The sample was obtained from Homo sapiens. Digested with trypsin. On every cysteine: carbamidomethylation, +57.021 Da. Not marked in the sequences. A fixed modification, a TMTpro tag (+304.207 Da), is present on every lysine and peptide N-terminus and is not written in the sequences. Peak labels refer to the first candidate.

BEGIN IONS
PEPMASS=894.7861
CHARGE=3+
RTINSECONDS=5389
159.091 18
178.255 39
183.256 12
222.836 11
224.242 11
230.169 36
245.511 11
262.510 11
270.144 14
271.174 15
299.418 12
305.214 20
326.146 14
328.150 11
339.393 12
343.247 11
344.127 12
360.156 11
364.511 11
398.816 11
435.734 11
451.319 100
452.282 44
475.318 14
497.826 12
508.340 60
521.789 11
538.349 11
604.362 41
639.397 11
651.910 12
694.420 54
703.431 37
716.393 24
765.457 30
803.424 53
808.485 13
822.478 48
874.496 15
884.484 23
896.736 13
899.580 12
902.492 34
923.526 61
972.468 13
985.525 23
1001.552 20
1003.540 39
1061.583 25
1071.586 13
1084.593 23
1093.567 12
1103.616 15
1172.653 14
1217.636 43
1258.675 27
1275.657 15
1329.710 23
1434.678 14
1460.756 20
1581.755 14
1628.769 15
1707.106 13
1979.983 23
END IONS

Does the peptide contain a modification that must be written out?
No, none.

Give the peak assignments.
m/z 451.319: y1+ +K
m/z 508.340: y2+ +G
m/z 694.420: y3+ +W
m/z 765.457: y4+ +A
m/z 822.478: y5+ +G
m/z 923.526: y6+ +T
m/z 452.282: b1+ +F
m/z 716.393: b3+ +TY
m/z 803.424: b4+ +S
m/z 902.492: b5+ +V
m/z 1003.540: b6+ +T
m/z 1217.636: b8+ +VD
m/z 1434.678: b10+ +GC
m/z 521.789: y7-H2O++
m/z 884.484: b5-H2O+
m/z 985.525: b6-H2O+
m/z 1084.593: b7-H2O+
m/z 874.496: a5+
m/z 326.146: int. TSH
m/z 159.091: Imm-W
m/z 305.214: tag ion

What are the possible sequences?
FTYSVTVDGCTSHTGAWGK
Confidence: confident
Could also be: none

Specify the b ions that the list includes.
b1, b3, b4, b5, b6, b8 and b10.

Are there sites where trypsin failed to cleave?
Count: 0.